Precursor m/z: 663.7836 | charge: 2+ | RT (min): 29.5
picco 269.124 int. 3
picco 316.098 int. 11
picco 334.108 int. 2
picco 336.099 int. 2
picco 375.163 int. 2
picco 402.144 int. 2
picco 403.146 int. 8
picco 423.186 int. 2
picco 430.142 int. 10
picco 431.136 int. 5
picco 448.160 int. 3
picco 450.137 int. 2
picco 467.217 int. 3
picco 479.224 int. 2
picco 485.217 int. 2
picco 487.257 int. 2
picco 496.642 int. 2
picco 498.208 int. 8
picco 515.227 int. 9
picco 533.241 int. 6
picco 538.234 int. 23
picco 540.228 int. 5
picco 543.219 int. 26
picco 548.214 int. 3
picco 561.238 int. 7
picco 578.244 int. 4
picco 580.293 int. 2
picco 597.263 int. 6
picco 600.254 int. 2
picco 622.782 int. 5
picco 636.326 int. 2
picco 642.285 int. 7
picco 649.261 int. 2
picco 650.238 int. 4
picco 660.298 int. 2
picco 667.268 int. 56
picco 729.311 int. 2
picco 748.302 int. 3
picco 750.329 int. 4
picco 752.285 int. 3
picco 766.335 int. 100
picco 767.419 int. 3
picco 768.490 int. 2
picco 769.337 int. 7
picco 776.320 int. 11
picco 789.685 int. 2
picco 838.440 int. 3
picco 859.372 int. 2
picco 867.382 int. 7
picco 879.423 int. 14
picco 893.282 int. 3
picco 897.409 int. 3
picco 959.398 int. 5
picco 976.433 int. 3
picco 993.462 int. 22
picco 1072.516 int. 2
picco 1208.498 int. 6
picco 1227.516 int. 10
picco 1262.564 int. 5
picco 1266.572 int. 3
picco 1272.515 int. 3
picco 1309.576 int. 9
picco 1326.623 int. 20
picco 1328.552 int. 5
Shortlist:
1) EGM(ox)NIVEAM(diox)ER - highly likely, 85%
2) anything else - less likely, 15%
Formula: C51H87N15O22S2 | Calculated mass: 1325.5592 Da | Mass error: -4.9 ppm | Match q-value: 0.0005 | Protein: Peptidyl-prolyl cis-trans isomerase A (PPIA, P62937) | Residues: 134-144 | Species: Homo sapiens | Neutral mass: 1325.553 Da | Stretches of unproven order: E1-M3, A8-R11
Identified fragments: 316.098 -> b3-H2O, 334.108 -> b3, 375.163 -> y6-NH3²⁺, 430.142 -> b4-H2O, 533.241 -> a5, 538.234 -> y4, 543.219 -> b5-H2O, 561.238 -> b5, 642.285 -> b6-H2O, 649.261 -> y5-H2O, 650.238 -> y5-NH3, 660.298 -> b6, 667.268 -> y5, 766.335 -> y6, 879.423 -> y7, 976.433 -> y8-NH3, 993.462 -> y8

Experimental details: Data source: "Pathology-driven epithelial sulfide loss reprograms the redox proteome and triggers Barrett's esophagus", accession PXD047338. In terms of species, the sample is from Homo sapiens. Proteolysis: trypsin. The instrument used was timsTOF Pro 2.